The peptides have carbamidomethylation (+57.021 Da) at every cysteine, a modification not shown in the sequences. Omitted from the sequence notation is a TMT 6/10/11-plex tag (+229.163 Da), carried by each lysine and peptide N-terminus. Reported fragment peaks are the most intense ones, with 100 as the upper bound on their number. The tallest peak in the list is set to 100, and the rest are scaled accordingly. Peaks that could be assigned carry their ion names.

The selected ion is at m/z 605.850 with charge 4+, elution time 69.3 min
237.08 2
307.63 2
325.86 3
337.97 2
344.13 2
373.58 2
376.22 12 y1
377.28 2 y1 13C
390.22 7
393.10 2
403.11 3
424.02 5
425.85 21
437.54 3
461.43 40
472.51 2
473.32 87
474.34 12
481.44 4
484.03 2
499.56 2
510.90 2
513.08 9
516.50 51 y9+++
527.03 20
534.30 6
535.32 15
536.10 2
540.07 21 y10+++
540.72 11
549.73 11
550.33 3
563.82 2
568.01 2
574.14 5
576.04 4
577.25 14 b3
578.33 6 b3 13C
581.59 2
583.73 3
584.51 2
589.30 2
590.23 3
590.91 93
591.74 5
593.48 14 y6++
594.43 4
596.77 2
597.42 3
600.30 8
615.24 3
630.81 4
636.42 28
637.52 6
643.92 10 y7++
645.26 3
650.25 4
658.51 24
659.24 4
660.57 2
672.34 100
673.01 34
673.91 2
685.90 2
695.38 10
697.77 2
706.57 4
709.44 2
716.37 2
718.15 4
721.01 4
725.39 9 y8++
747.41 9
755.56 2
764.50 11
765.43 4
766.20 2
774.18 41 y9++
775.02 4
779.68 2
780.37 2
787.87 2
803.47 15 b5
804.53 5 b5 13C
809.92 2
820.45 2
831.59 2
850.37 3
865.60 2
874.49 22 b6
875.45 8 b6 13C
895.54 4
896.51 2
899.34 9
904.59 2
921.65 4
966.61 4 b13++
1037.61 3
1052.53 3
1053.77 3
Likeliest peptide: IYAPEAPYTSHDKLK, probability 0.99
Cleavages seen: 8 of 14
Precursor neutral mass: 2419.371 Da

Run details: This one is from Homo sapiens. Sample conditions: fraction: 17. Proteins were proteolysed with trypsin. Peptides were fragmented with CID and the spectra were recorded on Orbitrap Fusion Lumos. Fragment tolerance: 0.5 m/z.